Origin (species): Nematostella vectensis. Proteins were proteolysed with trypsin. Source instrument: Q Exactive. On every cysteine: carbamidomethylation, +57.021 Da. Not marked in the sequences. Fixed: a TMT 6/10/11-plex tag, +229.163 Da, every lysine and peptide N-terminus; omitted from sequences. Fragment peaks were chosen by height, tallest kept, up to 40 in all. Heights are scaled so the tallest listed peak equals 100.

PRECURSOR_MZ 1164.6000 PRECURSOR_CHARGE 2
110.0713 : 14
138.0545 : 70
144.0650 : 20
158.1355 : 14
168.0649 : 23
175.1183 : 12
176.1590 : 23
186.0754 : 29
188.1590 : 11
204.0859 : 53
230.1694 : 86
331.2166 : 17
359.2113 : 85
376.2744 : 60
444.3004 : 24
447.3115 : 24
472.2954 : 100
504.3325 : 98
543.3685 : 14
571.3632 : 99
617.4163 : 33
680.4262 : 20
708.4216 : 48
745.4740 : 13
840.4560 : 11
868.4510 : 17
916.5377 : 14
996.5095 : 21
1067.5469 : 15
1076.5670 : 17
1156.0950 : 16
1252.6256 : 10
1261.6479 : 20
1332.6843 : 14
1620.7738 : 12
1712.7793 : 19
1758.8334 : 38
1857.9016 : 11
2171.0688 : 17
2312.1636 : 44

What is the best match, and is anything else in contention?
EIVHCQAGQCGNQIGAK
Estimated probability: 99%
Lower-ranked matches: none

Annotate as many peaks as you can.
{"y1": 376.2744, "y2": 447.3115, "y3": 504.3325, "y4": 617.4163, "y5": 745.4740, "y7": 916.5377, "y8": 1076.5670, "y10": 1261.6479, "y11": 1332.6843, "y13": 1620.7738, "b1": 359.2113, "b2": 472.2954, "b3": 571.3632, "b4": 708.4216, "b5": 868.4510, "b6": 996.5095, "b7": 1067.5469, "b9": 1252.6256, "a1": 331.2166, "a2": 444.3004, "a3": 543.3685, "a4": 680.4262, "a5": 840.4560, "immonium H": 110.0713, "tag ion": 230.1694}

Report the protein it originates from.
Tubulin beta chain (NEMVEDRAFT_v1g167737, A7S8I3), residues 3 to 19; it is shared, with other genes numbering 1.

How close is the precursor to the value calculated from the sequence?
By calculation the m/z is 1164.6013, which means an error of -1.1 ppm.

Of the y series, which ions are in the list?
y1, y2, y3, y4, y5, y7, y8, y10, y11 and y13.

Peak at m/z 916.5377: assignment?
m/z 916.5377 is identified as y7, representing the last 7 residues (GNQIGAK), charge 1+.